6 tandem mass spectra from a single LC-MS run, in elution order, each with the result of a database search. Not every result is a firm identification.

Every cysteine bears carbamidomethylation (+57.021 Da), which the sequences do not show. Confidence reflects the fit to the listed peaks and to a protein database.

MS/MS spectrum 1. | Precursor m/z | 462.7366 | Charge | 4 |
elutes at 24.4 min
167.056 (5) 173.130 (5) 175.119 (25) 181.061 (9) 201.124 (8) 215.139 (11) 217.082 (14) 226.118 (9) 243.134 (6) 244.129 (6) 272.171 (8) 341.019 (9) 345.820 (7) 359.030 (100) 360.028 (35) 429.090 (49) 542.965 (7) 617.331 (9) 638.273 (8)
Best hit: no reliable match

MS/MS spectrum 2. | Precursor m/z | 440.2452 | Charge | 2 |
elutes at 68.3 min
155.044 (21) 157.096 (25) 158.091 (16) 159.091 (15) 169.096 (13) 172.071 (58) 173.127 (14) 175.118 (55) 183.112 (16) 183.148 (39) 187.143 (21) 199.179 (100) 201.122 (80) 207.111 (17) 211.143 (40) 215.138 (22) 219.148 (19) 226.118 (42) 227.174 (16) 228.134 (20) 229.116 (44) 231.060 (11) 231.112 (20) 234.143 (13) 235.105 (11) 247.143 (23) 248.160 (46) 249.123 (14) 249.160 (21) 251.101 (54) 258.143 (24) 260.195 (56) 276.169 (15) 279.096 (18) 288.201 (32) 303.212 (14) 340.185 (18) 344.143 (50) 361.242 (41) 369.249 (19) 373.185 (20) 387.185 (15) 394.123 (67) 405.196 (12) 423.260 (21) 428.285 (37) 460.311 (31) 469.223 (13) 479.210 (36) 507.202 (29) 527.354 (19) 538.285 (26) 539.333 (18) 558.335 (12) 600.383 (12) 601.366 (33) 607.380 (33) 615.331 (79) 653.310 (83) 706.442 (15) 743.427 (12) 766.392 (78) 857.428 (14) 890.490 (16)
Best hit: unknown

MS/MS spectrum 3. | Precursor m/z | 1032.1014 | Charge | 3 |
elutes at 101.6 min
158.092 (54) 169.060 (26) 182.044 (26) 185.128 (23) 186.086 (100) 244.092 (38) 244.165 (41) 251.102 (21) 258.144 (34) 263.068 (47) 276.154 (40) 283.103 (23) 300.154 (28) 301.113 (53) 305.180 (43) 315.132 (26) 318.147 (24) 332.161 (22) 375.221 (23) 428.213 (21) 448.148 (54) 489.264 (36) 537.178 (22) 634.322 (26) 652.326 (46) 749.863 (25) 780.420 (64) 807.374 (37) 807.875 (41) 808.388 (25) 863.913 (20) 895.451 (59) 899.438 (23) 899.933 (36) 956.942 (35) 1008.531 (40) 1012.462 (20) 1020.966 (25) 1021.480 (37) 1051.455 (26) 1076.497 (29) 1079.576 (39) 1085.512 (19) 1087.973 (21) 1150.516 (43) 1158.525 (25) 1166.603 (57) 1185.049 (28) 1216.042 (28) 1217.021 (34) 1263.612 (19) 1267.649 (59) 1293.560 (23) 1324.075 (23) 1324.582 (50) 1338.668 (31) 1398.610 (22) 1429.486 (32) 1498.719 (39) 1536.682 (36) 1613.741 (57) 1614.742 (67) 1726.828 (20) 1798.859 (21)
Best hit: not identified

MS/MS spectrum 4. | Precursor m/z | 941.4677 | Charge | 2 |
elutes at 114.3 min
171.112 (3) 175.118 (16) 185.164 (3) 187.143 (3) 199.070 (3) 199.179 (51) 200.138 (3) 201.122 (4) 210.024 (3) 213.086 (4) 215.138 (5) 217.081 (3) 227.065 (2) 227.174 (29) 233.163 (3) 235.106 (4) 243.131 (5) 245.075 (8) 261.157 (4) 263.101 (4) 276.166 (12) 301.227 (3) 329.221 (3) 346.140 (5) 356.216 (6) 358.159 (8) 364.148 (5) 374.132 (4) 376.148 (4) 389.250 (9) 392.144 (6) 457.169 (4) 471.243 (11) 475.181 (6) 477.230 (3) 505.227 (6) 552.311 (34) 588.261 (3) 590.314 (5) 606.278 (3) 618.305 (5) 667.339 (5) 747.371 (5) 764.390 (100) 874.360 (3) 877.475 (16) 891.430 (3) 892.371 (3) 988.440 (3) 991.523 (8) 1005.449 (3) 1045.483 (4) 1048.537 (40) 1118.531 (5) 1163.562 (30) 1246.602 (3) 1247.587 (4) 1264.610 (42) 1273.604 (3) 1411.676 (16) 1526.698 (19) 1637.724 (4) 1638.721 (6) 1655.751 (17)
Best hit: unknown

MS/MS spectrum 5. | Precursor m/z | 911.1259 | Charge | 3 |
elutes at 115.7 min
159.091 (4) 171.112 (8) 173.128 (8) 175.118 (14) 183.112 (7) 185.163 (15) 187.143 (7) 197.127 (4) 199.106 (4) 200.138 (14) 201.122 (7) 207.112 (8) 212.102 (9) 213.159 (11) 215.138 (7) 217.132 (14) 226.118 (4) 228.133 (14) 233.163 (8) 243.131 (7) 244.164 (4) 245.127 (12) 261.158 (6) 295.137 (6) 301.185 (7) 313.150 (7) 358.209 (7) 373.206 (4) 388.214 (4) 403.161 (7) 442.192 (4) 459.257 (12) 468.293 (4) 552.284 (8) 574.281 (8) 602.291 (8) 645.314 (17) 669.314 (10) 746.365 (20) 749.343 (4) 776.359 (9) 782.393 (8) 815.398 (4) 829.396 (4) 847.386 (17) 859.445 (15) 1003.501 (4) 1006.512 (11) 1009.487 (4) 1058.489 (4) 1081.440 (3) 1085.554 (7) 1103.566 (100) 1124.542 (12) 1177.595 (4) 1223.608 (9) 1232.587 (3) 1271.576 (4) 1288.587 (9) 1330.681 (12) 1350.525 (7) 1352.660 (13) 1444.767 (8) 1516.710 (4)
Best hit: none found

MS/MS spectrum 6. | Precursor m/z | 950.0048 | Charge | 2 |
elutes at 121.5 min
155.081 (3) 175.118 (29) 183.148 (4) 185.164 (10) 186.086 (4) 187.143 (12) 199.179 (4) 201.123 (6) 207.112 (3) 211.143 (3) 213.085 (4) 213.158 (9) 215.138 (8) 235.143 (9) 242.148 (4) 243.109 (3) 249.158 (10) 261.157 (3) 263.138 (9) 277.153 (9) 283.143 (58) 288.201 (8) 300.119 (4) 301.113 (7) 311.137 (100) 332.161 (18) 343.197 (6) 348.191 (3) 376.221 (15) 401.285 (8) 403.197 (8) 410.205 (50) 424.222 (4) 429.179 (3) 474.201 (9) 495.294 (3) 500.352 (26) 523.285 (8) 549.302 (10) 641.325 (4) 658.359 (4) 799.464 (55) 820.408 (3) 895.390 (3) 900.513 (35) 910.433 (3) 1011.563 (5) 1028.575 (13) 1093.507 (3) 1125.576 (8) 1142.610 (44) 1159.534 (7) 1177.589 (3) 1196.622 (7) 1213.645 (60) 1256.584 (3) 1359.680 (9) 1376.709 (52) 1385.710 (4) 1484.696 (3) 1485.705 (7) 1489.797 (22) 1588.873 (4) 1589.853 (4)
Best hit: FYVIYAKNDQAGEKPR
Assignment confidence: 50%
Could also be: none of these [50%]
Labelled peaks:
- y1, 175.118
- a2, 283.143
- b2, 311.137
- b3, 410.205
- int. NDQA, 429.179
- b4, 523.285
- y10-NH3, 1125.576
- y10, 1142.610
- y11-NH3, 1196.622
- y11, 1213.645
- y12-NH3, 1359.680
- y12, 1376.709
- y13, 1489.797
- y14, 1588.873

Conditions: The protease here was trypsin. Instrument = Q Exactive.